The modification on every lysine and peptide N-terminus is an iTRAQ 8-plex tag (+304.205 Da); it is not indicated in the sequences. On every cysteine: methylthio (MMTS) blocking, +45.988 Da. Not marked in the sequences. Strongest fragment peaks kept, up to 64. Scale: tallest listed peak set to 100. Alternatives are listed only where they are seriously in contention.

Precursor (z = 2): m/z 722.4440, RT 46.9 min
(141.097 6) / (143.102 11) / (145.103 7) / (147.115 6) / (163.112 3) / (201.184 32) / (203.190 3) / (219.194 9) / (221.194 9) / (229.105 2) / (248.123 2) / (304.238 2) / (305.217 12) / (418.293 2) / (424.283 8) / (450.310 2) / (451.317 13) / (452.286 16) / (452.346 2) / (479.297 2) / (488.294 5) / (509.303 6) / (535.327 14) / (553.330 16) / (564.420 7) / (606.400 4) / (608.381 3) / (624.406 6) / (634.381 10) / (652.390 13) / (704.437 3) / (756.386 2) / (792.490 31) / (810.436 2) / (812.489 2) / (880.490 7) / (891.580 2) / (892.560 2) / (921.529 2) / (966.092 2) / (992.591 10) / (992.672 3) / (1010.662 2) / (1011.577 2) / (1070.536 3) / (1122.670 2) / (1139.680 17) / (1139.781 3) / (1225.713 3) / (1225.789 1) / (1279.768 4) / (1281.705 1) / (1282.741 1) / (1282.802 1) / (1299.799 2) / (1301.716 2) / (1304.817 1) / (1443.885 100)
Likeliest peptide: FTVPMLK
Posterior probability: 0.95
Chemical formula: C54[13C]14H114N14[15N]2O15S
Monoisotopic mass: 1442.8781 Da
Intensity explained: 53%
Protein: X-ray repair cross-complementing protein 6 (XRCC6, P12956)
Neutral mass: 1442.873 Da
Order taken from the database: P4-M5
Fragment assignments: 1443.885 p; 792.490 y4; 553.330 b2; 452.286 b1; 535.327 b2-H2O; 451.317 y1; 652.390 b3; 634.381 b3-H2O; 424.283 a1; 880.490 b5; 624.406 a3; 488.294 y6-NH3^2+; 891.580 y5

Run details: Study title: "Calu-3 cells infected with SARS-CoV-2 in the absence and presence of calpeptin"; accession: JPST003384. The biological material was derived from Homo sapiens. Sample details: strain: Calu-3; material: cells. Protease: trypsin. The mass spectrometer used for acquisition was TripleTOF 5600.